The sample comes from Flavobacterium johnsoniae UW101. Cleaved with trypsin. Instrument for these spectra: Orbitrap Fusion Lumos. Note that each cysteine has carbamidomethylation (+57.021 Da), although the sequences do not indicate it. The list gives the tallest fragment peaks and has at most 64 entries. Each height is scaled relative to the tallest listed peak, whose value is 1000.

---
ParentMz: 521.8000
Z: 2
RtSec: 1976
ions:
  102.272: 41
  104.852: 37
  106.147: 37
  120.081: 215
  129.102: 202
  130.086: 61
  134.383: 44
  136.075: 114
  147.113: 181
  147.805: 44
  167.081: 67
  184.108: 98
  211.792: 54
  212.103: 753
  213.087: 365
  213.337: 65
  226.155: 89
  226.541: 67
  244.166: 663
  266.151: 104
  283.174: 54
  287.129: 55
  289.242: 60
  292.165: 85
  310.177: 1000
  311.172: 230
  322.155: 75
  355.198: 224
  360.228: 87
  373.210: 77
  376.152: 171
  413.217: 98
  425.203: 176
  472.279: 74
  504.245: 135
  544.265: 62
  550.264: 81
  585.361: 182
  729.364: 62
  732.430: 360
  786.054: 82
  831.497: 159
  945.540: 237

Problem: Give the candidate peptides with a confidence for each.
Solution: PNVFLVEPK
Certainty: 0.99
Alternatives: n/a

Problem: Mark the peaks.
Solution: 120.08 = imm. F, 129.10 = y1-H2O, 130.09 = y1-NH3, 147.11 = y1, 184.11 = a2, 212.10 = b2, 226.16 = y2-H2O, 244.17 = y2, 283.17 = a3, 311.17 = b3, 355.20 = y3-H2O, 360.23 = internal VFL, 373.21 = y3, 472.28 = y4, 585.36 = y5, 732.43 = y6, 831.50 = y7, 945.54 = y8